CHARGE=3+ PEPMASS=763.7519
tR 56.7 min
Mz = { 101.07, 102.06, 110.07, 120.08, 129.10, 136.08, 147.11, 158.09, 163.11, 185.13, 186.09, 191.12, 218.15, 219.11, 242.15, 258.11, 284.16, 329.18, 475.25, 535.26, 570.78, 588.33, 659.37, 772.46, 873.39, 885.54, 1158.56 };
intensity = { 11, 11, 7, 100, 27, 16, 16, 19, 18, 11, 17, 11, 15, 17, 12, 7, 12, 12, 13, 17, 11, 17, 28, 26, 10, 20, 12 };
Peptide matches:
- NAEEKDVSLTAFVLIALQEAK 0.99
Mods: none
Theoretical neutral mass: 2288.2264 Da
Precursor error: +3.3 ppm
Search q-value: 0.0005
Species: Equus caballus
Precursor neutral mass: 2288.234 Da
Residues the ladder does not order: N1-A2, E3-S8, L9-A11, F12-V13, Q18-E19
Ions assigned:
120.08	F immonium
659.37	y(6)
129.10	y(1)-H2O
772.46	y(7)
885.54	y(8)
158.09	a(2)
219.11	AF internal
186.09	b(2)
588.33	y(5)
535.26	b(10)-H2O++
147.11	y(1)
218.15	y(2)
475.25	y(4)
329.18	y(3)-H2O
1158.56	b(11)
242.15	LQ internal
570.78	b(11)-H2O++
185.13	IA internal
101.07	Q immonium
191.12	AF-CO internal
102.06	E immonium
873.39	b(8)
258.11	QE internal

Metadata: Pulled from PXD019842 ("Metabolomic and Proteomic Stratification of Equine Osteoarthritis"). The sample was sourced from Equus caballus. Sample conditions: material: synovial fluid; extract: native (no depletion). Proteins were digested with trypsin. Instrument used: Q Exactive.